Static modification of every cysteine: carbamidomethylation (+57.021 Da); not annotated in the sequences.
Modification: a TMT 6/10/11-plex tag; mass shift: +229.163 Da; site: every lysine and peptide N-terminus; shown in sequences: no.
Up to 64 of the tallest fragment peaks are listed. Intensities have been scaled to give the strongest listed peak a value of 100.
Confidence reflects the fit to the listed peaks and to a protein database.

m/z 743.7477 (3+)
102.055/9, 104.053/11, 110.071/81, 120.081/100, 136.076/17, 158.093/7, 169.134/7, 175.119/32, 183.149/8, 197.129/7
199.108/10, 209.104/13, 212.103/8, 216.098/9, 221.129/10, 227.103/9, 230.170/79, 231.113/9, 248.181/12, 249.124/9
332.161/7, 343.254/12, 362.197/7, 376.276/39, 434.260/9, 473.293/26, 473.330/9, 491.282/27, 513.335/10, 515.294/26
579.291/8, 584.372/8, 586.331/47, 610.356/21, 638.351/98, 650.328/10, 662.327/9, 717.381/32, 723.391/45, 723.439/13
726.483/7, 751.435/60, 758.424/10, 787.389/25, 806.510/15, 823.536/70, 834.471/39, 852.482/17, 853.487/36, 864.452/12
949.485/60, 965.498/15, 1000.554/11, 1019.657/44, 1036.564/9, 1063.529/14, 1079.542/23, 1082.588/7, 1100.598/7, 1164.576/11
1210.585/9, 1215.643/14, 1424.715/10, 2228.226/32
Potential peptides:
* LMNEFTNMPVPPKPR - very strong
PTMs: only the fixed ones
Monoisotopic mass: 2228.2215 Da
Precursor mass error: -0.1 ppm
Explained intensity: 33%
Bond coverage: 9 of 14
Protein: Ubiquitin carboxyl-terminal hydrolase 10 (USP10, Q14694)
Residues: 468-482
Protein's organism: Homo sapiens
Measured neutral mass: 2228.221 Da
Peak annotations: 175.119 = y1 +R, 726.483 = y4 +PKP, 823.536 = y5 +P, 1019.657 = y7 +PV, 343.254 = b1 +L, 717.381 = b4 +MNE, 864.452 = b5 +F, 965.498 = b6 +T, 1079.542 = b7 +N, 1210.585 = b8 +M, 158.093 = y1-NH3, 806.510 = y5-NH3, 102.055 = immonium E, 104.053 = immonium M, 120.081 = immonium F, 230.170 = whole tag

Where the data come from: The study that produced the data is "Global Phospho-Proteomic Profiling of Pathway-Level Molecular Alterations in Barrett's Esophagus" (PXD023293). Sample origin: Homo sapiens. Conditions of this sample: material: esophageal biopsy; multiplexed: Barrett's esophagus, paired adjacent normal and non-Barrett's control biopsies. Digestion was done with trypsin. MS used: Q Exactive HF-X. These are deconvoluted peaks, so an ion of higher charge, the precursor included, can appear at its 1+ m/z.